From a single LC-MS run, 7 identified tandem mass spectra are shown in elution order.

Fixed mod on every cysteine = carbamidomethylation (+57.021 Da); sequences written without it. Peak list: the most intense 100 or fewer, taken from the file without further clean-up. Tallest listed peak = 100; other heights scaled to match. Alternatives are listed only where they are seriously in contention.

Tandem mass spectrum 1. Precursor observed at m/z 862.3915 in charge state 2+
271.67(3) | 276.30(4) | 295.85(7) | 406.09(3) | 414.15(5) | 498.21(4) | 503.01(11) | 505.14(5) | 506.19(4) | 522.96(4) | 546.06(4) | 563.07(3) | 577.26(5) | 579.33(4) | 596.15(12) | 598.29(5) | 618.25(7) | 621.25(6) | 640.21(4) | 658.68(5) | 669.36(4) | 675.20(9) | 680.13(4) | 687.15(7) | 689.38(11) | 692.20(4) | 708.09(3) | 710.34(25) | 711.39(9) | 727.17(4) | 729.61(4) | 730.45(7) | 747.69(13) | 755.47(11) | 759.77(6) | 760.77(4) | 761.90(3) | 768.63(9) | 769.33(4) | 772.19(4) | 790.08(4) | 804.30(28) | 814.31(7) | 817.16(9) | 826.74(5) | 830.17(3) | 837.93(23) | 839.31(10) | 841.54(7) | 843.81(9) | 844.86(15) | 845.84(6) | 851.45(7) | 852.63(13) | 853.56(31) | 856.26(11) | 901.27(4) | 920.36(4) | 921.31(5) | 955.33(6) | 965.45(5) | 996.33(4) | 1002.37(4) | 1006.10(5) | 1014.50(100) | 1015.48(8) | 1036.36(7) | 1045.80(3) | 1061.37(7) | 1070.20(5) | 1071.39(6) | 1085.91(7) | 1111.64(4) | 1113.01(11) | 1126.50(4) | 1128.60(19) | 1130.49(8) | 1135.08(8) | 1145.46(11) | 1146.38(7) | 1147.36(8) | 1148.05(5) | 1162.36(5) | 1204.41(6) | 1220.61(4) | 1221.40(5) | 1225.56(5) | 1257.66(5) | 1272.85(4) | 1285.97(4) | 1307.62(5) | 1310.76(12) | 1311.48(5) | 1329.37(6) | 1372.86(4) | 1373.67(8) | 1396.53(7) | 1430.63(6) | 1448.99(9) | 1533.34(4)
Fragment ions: 1014.50 y9 | 853.56 precursor-H2O^2 | 804.30 y7 | 710.34 b6 | 1128.60 y10 | 596.15 b5 | 503.01 y4 | 689.38 y6 | 768.63 y13^2 | 711.39 b6 13C | 1015.48 y9 13C | 618.25 y5 | 1430.63 b13-H2O | 1204.41 b11-NH3 | 1221.40 b11 | 1257.66 y11 | 276.30 y2 | 920.36 b8 | 692.20 b6-H2O
Proposed peptides:
- STYDENPLDADNLTR (prob. 99%)
Formula: C71H110N20O30
Neutral mass: 1722.768 Da

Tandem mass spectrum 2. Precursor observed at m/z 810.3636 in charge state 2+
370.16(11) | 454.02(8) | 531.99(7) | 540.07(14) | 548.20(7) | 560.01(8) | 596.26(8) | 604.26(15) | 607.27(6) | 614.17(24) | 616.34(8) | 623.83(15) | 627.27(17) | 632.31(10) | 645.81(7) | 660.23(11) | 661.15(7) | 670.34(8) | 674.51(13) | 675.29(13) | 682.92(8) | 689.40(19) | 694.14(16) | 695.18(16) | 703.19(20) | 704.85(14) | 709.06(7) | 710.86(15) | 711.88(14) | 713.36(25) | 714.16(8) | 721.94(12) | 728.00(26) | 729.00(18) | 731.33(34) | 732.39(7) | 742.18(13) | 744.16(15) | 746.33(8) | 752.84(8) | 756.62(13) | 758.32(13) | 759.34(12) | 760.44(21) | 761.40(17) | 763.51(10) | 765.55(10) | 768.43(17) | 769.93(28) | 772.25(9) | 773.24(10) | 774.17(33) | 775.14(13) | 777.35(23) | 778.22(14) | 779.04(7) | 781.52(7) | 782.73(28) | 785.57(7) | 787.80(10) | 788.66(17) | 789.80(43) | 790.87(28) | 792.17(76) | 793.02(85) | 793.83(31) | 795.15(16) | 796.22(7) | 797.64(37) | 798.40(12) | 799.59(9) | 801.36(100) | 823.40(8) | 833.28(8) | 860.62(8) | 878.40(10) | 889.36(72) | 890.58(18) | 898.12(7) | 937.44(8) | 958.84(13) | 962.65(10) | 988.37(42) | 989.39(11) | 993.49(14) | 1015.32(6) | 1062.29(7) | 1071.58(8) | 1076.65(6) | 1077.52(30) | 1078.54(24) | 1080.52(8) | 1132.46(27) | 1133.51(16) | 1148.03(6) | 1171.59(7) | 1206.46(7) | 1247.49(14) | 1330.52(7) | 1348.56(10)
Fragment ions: 801.36 precursor-H2O^2 | 889.36 y7 | 988.37 y8 | 731.33 b8 or y13^2 | 1132.46 y10 | 713.36 b8-H2O | 614.17 b7-H2O | 627.27 y5 | 1133.51 y10 13C | 1247.49 y11 | 540.07 y4 | 993.49 b10 | 742.18 y6 | 989.39 y8 13C | 632.31 b7 | 878.40 b9 | 1348.56 y12 | 1080.52 b11 | 714.16 b8-H2O 13C
Proposed peptides:
- GTLTDGSVFDSSYDR (prob. 99%)
Formula: C68H102N18O28
Neutral mass: 1618.713 Da

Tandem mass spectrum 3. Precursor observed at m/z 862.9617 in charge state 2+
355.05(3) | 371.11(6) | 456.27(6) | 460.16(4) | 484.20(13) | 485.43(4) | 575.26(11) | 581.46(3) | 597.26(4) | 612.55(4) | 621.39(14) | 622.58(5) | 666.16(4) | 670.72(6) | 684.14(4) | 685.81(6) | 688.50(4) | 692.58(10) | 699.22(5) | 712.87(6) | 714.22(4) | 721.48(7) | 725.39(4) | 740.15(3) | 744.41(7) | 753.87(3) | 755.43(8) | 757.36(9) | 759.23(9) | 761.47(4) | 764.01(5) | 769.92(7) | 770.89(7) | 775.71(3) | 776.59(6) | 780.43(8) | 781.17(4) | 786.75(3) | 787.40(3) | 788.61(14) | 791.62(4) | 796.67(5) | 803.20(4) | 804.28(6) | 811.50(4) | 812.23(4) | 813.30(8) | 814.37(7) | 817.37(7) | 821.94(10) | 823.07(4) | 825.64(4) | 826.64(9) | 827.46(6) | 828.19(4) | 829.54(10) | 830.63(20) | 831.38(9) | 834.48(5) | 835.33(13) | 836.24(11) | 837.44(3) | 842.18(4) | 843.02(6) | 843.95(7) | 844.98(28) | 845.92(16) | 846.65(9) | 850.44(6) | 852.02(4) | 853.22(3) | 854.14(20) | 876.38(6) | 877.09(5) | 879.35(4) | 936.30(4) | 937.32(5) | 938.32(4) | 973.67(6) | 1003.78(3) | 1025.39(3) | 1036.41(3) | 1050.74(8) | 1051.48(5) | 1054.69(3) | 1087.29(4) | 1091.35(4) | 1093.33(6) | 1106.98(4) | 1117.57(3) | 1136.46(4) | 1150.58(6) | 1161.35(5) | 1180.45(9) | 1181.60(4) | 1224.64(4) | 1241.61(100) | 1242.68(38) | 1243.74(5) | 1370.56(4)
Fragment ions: 1241.61 y12 | 1242.68 y12 13C | 854.14 precursor-H2O^2 | 621.39 y12^2 | 484.20 b5 | 575.26 y5 | 757.36 y15^2 | 759.23 y7 | 813.30 y16^2 | 1150.58 b12 | 456.27 a5 | 460.16 y4 | 1370.56 y13 | 355.05 b4
Proposed peptides:
- VLAAEPGNLTALDVADR (prob. 98%)
Formula: C74H125N21O26
Neutral mass: 1723.909 Da

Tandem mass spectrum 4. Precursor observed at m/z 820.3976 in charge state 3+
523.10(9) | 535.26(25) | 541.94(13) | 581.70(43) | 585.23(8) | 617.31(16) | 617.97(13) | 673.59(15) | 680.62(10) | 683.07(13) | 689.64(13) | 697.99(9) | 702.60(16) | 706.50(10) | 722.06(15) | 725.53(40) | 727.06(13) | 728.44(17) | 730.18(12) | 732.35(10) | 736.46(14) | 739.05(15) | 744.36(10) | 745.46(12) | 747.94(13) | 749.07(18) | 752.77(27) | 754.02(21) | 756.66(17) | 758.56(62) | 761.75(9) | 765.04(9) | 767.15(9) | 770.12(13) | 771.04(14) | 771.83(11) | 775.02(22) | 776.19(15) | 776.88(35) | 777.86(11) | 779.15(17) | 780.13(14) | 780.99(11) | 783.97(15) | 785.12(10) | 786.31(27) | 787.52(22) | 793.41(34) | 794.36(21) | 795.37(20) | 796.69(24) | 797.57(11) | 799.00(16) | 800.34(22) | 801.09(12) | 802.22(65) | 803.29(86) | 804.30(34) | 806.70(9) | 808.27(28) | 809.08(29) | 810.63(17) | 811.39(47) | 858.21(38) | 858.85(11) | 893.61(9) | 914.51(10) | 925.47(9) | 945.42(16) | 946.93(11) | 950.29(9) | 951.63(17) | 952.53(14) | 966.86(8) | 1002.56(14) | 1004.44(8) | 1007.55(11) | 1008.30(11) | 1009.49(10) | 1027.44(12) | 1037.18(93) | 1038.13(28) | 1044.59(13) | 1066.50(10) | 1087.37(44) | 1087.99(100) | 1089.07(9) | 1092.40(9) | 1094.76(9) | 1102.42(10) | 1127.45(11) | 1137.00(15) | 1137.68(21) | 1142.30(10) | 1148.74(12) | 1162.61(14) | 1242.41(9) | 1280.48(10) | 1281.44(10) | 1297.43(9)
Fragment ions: 1087.99 y19^2 | 1037.18 y18^2 | 758.56 y20^3 | 725.53 y19^3 | 858.21 y15^2 | 776.88 y14^2 | 951.63 y16^2 | 617.31 y11^2 | 736.46 y6 | 1162.61 y10 | 1127.45 b10 | 744.36 b7 | 697.99 b13^2
Proposed peptides:
- GEVTGNWYGYVAPDDVPELLHK (prob. 99%)
Formula: C113H163N27O35
Neutral mass: 2458.171 Da

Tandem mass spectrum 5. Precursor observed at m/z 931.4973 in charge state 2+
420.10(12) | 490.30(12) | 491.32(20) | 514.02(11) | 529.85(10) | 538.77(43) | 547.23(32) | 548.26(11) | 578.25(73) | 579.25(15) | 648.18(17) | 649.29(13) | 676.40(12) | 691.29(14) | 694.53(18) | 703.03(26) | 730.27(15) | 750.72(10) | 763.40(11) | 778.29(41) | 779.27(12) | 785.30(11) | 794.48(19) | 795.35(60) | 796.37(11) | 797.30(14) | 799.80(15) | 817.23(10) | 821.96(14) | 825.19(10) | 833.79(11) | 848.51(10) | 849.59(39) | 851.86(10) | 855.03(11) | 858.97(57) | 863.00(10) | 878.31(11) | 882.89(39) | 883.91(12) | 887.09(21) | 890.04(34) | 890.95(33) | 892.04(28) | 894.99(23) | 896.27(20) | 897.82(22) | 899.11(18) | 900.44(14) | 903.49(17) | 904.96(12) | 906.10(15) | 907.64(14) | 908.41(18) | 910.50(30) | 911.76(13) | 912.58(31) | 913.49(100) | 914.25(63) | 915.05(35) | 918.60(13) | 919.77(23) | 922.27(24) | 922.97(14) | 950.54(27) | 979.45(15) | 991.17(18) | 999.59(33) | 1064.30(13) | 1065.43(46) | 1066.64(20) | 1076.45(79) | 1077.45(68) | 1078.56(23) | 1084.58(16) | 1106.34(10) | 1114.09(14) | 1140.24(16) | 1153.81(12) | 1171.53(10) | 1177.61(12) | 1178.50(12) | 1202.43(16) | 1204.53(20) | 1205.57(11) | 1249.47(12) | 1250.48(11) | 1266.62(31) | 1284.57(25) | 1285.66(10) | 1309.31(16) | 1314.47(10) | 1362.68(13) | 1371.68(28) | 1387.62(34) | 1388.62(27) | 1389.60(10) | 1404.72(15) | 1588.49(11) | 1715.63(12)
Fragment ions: 578.25 y6 | 1065.43 y11 | 778.29 y8 | 849.59 y9 | 1266.62 b13-H2O | 912.58 b9 | 1371.68 b14 | 950.54 y10 | 1284.57 b13 | 491.32 y5 | 1084.58 b11 | 579.25 y6 13C | 691.29 y7 | 797.30 b8 | 420.10 y4 | 1249.47 y13 | 1178.50 y12 | 779.27 y8 13C | 1250.48 y13 13C | 1171.53 b12 | 1285.66 b13 13C
Proposed peptides:
- AVSLLEAIDTASLSAGSTR (prob. 99%)
Formula: C78H136N22O30
Neutral mass: 1860.980 Da

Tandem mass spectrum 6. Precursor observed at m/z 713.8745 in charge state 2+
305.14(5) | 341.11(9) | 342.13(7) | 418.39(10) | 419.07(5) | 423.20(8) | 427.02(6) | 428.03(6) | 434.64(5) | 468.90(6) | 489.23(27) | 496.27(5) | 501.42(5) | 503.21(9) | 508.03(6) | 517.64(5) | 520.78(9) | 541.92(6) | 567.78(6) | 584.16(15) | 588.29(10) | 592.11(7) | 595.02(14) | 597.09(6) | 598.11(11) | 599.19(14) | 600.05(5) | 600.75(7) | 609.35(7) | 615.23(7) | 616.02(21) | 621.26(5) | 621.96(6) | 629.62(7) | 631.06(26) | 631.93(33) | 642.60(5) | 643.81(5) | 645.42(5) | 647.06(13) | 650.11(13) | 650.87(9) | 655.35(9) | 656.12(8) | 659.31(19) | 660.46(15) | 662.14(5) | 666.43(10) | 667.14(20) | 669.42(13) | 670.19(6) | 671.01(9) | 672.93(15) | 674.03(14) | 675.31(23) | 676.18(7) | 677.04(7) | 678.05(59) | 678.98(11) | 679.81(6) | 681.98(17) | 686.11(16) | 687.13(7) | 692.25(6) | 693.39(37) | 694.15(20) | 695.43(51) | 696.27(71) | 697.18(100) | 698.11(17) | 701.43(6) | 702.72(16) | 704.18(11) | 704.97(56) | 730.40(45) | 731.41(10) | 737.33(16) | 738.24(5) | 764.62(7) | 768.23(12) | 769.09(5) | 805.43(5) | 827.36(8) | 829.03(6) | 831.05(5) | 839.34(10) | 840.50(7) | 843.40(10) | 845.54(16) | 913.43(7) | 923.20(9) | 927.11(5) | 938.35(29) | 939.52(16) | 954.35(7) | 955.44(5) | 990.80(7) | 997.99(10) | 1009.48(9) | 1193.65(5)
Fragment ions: 697.18 b6 | 704.97 precursor-H2O^2 | 730.40 y8 | 938.35 b9 | 489.23 y5 | 659.31 y7 | 698.11 b6 13C | 939.52 b9 13C | 584.16 b5 | 768.23 b7 | 588.29 y6 | 731.41 y8 13C | 843.40 y9 | 839.34 b8 | 1009.48 b10 | 600.75 y12^2 | 1193.65 b12 | 769.09 b7 13C | 305.14 y3
Proposed peptides:
- (pyro)-QDLEDIAAVALASK (prob. 99%)
Formula: C62H103N15O23
Neutral mass: 1425.734 Da

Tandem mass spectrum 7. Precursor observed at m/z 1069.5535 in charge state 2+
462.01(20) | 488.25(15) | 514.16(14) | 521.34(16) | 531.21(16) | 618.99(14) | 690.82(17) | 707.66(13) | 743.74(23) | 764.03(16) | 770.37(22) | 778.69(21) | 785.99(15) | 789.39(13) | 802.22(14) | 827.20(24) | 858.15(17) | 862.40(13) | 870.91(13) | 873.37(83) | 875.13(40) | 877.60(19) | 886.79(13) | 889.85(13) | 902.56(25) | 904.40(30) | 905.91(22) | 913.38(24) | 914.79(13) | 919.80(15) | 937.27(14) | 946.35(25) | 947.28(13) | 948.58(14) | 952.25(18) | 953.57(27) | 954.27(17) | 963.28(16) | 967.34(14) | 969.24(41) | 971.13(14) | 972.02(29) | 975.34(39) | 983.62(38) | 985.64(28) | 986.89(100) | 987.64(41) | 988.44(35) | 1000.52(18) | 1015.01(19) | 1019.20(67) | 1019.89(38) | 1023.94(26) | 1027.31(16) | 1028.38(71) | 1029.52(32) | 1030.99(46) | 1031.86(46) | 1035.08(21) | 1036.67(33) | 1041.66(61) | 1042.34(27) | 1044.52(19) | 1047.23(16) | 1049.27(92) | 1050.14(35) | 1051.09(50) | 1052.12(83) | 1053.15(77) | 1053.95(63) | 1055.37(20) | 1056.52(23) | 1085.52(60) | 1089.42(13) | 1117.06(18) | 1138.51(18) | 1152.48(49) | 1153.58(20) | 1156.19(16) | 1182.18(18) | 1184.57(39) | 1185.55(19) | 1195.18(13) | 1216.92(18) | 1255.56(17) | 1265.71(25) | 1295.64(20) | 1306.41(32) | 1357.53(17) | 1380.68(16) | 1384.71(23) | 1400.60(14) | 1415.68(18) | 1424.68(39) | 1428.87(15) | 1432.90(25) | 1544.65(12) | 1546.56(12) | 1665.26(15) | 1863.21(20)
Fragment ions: 873.37 y7 | 1085.52 y9 | 1152.48 b11 | 1184.57 y10 | 1265.71 b12 | 1153.58 b11 13C | 1185.55 y10 13C | 1255.56 y11 | 1428.87 b13 | 514.16 b5 | 862.40 y15^2
Proposed peptides:
- DDIAVLQQAVVIYTEEFGK (prob. 90%)
Formula: C97H152N22O32
Neutral mass: 2137.092 Da

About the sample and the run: The digestion used trypsin. MS2 fragmentation method: CID. Fragment masses are of low resolution, good to about 0.5 m/z.